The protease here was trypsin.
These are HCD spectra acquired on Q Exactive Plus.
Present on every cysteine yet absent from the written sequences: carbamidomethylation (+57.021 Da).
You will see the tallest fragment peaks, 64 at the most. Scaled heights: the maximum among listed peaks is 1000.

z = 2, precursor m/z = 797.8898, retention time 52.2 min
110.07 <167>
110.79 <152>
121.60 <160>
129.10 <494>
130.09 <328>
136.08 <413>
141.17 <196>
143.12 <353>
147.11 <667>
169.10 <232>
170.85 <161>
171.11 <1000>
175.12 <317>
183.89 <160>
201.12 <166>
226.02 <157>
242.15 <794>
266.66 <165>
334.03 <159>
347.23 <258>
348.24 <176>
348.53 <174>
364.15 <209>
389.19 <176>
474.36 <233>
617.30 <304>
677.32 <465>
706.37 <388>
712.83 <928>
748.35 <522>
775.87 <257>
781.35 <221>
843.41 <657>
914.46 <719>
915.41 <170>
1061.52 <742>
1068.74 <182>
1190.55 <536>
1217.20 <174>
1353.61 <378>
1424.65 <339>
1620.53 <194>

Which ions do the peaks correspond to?
110.07 = imm(H) | 129.10 = y1-H2O | 130.09 = y1-NH3 | 136.08 = imm(Y) | 143.12 = a2 | 147.11 = y1 | 171.11 = b2 | 201.12 = int TV | 242.15 = b3 | 347.23 = y3 | 364.15 = int AYE | 677.32 = y11^2+ | 706.37 = y6 | 712.83 = y12^2+ | 748.35 = y13^2+ | 843.41 = y7 | 914.46 = y8 | 1061.52 = y9 | 1190.55 = y10 | 1353.61 = y11 | 1424.65 = y12

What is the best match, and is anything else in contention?
VAAYEFAHTEETVK
Confidence: firm